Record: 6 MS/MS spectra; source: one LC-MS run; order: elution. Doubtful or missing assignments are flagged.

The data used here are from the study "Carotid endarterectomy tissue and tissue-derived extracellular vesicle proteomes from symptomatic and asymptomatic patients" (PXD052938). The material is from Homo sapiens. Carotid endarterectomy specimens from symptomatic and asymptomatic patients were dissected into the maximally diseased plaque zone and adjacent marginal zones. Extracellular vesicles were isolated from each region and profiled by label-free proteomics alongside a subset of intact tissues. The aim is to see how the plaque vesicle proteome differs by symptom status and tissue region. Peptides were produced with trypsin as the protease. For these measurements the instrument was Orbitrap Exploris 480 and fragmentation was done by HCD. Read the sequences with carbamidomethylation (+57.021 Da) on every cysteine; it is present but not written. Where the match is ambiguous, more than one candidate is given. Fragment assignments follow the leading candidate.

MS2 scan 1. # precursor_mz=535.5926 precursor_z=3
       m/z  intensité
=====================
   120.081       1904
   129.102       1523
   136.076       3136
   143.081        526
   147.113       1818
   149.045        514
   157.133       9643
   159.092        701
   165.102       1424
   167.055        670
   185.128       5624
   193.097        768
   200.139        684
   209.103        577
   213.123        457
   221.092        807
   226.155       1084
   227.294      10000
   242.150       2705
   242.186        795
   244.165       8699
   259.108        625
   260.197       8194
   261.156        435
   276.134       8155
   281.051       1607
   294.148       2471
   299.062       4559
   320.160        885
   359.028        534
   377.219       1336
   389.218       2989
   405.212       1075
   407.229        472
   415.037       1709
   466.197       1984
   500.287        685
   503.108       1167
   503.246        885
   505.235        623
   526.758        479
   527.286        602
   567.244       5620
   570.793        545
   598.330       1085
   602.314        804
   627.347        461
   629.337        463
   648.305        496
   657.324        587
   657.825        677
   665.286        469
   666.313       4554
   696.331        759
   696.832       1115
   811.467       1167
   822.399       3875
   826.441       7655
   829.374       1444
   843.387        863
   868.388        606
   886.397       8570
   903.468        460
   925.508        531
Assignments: imm(F) = 120.081, y1-H2O = 129.102, imm(Y) = 136.076, y1 = 147.113, internal ALG = 242.150, y2 = 294.148, internal GYV = 320.160, internal ALGY = 405.212, y4 = 466.197, y5-CH4SO = 503.246, y10-H2O(2+) = 526.758, y5 = 567.244, y6-CH4SO = 602.314, y6-H2O = 648.305, y6 = 666.313, y8-CH4SO = 822.399, y7 = 829.374, y8-H2O = 868.388, y8 = 886.397
Possible identities: {"CFPKALGYVTGDM[+15.9949]K via the M+2 peak": 0.99}

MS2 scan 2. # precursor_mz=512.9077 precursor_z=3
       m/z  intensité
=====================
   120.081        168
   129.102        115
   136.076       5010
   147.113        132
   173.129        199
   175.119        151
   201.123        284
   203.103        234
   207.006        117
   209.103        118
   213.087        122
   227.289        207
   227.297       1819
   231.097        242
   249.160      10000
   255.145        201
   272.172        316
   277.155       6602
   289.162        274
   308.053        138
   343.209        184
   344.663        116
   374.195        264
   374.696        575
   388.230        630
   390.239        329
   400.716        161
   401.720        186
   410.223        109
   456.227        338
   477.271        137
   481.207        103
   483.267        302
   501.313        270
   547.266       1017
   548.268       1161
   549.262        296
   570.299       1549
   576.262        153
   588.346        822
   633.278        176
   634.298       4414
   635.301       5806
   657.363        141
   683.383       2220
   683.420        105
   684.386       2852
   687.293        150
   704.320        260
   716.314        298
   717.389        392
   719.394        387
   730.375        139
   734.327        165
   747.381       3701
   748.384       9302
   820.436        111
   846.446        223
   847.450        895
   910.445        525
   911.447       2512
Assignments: imm(F) = 120.081, y1-H2O = 129.102, imm(Y) = 136.076, y1 = 147.113, b2 = 209.103, y5 = 576.262, b6 = 633.278, y6-NH3 = 687.293, y6 = 704.320, b7-H2O = 716.314, b7 = 734.327
Possible identities: {"AHYGGFTVQN[+0.9840]EANK": 0.40, "AHYGGFTVQNEAN[+0.9840]K": 0.40, "something unlisted": 0.20}
The fragments leave the site open.

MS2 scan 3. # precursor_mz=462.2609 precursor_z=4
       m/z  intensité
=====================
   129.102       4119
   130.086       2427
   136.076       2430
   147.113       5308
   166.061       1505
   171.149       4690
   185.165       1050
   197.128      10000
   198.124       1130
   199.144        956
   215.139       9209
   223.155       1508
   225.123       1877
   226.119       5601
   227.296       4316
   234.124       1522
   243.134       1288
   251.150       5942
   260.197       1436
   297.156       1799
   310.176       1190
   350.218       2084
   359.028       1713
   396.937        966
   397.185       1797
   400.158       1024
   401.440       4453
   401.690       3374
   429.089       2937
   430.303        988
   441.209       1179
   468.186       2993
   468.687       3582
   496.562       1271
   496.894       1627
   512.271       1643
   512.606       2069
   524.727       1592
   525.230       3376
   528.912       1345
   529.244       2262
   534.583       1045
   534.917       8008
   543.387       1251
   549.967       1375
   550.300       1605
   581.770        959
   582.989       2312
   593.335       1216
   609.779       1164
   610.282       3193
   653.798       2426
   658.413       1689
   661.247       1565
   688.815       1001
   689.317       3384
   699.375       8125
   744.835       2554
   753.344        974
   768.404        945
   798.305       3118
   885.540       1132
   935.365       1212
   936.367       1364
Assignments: y1-H2O = 129.102, y1-NH3 = 130.086, imm(Y) = 136.076, y1 = 147.113, a2 = 171.149, b2 = 199.144, y2 = 260.197, internal VLH = 350.218, y4 = 430.303, y13(3+) = 512.271, y13(3+) 13C = 512.606, y5 = 543.387, y14(3+) = 549.967, y14(3+) 13C = 550.300, y15(3+) = 582.989, y10(2+) = 593.335, y6 = 658.413, y12(2+) = 699.375, y8 = 885.540
Possible identities: {"VVLHPN[+0.9840]YHQVDIGLIK": 0.95}

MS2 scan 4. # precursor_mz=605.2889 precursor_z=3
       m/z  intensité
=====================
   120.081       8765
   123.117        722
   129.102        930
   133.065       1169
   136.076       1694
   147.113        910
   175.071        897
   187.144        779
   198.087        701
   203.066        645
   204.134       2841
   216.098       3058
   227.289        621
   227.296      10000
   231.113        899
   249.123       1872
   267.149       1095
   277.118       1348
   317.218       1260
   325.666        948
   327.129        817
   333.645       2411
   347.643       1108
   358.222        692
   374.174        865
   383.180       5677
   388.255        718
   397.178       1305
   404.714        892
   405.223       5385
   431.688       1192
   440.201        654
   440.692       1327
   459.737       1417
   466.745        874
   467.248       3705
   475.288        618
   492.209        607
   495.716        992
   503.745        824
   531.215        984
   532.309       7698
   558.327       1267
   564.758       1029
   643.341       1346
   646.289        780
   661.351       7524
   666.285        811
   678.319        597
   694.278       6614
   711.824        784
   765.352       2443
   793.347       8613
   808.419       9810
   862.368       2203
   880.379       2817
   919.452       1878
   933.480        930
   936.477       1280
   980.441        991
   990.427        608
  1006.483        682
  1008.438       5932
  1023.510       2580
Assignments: none
Possible identities: no confident match

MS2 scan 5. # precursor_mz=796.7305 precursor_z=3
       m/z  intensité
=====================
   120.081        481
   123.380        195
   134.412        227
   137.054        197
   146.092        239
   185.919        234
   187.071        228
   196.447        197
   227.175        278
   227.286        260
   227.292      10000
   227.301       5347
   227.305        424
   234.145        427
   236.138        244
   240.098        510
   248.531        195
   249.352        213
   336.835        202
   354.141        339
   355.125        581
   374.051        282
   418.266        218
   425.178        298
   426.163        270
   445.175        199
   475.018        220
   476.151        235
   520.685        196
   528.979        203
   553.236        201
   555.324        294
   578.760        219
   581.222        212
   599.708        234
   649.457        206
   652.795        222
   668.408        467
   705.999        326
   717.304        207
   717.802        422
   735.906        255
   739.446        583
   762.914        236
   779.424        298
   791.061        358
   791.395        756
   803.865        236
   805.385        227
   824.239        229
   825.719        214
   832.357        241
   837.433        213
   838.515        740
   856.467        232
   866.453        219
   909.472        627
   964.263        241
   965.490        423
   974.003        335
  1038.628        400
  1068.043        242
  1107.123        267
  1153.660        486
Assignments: imm(F) = 120.081, y2 = 234.145, b2-NH3 = 240.098, b3-H2O = 354.141, b3-NH3 = 355.125, y4 = 418.266, b4-H2O = 425.178, b4-NH3 = 426.163, b5-H2O = 553.236, y5 = 555.324, y6 = 668.408, y7 = 739.446, parent-NH3(3+) = 791.061, parent-NH3(3+) 13C = 791.395, b8 = 832.357, y8 = 838.515, y18(2+) = 909.472, y10 = 1038.628, y11 = 1153.660
Possible identities: {"QQN[+0.9840]AQGGFSSTQDTVVALHALSK": 0.60, "QQ[+0.9840]NAQGGFSSTQDTVVALHALSK": 0.15, "Q[+0.9840]QNAQGGFSSTQDTVVALHALSK": 0.10}
The fragments leave the site open.

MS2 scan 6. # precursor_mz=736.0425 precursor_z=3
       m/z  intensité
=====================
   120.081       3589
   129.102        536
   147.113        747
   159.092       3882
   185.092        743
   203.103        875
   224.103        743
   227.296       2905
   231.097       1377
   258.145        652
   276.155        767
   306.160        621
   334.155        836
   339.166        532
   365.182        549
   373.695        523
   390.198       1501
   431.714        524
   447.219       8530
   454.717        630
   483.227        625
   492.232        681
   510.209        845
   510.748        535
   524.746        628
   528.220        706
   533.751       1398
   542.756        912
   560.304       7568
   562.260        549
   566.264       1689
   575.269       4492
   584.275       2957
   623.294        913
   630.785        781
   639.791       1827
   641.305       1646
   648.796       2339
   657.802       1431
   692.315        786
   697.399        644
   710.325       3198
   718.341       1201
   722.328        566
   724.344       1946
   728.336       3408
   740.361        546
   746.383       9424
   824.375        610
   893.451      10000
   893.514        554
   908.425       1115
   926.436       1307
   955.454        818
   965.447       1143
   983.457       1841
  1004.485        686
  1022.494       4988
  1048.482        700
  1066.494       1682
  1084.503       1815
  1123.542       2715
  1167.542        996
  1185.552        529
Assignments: imm(F) = 120.081, y1-H2O = 129.102, y1 = 147.113, imm(W) = 159.092, y2-H2O = 258.145, y2 = 276.155, y8-H2O(2+) = 533.751, y8(2+) = 542.756, y10-NH3(2+) = 648.796, b6 = 697.399, b8 = 893.514, y7 = 955.454, y8-H2O = 1066.494, y8 = 1084.503
Possible identities: {"LREQLGPVTQEFW[+3.9949]DNLEK": 0.35, "something unlisted": 0.65}